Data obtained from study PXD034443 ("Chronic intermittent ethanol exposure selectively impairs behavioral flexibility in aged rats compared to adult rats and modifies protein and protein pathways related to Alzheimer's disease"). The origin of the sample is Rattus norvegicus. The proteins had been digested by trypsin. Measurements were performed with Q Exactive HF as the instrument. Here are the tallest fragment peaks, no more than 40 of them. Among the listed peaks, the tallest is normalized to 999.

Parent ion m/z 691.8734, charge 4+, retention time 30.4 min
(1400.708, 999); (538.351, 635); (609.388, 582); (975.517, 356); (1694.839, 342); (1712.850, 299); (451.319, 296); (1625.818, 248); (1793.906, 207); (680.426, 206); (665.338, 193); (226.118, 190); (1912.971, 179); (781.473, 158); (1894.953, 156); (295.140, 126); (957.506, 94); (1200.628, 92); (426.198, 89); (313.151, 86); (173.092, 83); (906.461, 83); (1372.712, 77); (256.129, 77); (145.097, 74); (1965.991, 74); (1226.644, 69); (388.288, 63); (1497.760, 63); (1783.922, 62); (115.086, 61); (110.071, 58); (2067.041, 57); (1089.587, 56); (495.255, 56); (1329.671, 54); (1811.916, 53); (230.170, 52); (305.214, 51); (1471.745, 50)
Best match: SSHGSSK(+304.21)PQEAPQSVTATAASK(+304.21)
P(correct): 99%
Mods: a TMTpro tag on K7 and a TMTpro tag on K22
Elemental formula: C104[13C]14H196N30[15N]4O41
Calculated monoisotopic mass: 2763.4648 Da
Intensity explained: 93%
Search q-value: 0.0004
Taxon: Rattus norvegicus
Fragment matches:
  1400.708 b11
  538.351 y2
  609.388 y3
  975.517 b7
  1694.839 b14-H2O
  1712.850 b14
  451.319 y1
  1625.818 b13
  1793.906 b15-H2O
  680.426 y4
  665.338 b10²⁺
  226.118 PQ internal
  1912.971 b16
  781.473 y5
  1894.953 b16-H2O
  295.140 PQS-H2O internal
  957.506 b7-H2O
  1200.628 b9
  426.198 PQEA internal
  313.151 PQS internal
  173.092 TA internal
  906.461 b15²⁺
  1372.712 a11
  145.097 TA-CO internal
  1965.991 b17-H2O
  1497.760 b12
  1783.922 a15
  110.071 immonium H
  2067.041 b18-H2O
  1329.671 b10
  1811.916 b15
  305.214 whole tag